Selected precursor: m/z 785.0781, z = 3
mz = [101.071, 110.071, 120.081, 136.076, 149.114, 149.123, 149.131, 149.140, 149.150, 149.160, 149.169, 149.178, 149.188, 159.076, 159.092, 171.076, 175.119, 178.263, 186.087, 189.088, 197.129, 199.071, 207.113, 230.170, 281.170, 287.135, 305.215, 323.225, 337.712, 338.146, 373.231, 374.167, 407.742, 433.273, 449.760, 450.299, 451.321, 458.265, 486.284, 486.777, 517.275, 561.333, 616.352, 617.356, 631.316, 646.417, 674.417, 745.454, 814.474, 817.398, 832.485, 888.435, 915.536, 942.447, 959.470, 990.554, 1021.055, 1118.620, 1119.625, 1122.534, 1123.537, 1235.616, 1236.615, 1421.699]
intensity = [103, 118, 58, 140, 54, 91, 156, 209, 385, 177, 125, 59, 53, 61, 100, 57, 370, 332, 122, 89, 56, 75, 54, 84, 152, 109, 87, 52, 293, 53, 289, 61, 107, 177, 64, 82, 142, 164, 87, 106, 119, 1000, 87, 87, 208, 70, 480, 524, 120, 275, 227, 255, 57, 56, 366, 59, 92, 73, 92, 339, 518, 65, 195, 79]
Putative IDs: {"(tmtpro)-GAQIASTGQLYAAWNGGLDR": "firm"}
Chemical formula: C97[13C]7H162N28[15N]2O32
Monoisotopic mass: 2352.2147 Da
Precursor error: -0.9 ppm
Bonds covered: 14 of 19
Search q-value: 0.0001
From protein: Brevican core protein (Bcan, Q61361)
Protein's organism: Mus musculus
Precursor neutral mass: 2352.212 Da
Order not fixed by the main ion series: G1-A2, T7-G8, G16-D19
Peaks accounted for:
101.071	imm. Q
136.076	imm. Y
159.076	AS internal
159.092	imm. W
171.076	ST-18 internal
175.119	y1
186.087	GQ internal
189.088	ST internal
287.135	TGQ internal
305.215	tag ion
374.167	STGQ internal
433.273	b2
517.275	y5
561.333	b3
631.316	y6
646.417	a4
674.417	b4
745.454	b5
814.474	b6-18
817.398	y7
832.485	b6
888.435	y8
942.447	y9-17
959.470	y9
990.554	b8
1118.620	b9
1119.625	b9 isotope
1122.534	y10
1235.616	y11

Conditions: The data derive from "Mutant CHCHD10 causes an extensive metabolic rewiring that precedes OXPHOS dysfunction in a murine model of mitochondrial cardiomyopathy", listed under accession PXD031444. The origin of the sample is Mus musculus. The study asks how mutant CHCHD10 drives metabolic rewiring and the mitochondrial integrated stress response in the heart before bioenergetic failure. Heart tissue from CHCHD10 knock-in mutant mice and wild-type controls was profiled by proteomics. Protein cleavage by trypsin. Precursors were fragmented using HCD; instrument: Orbitrap Fusion Lumos.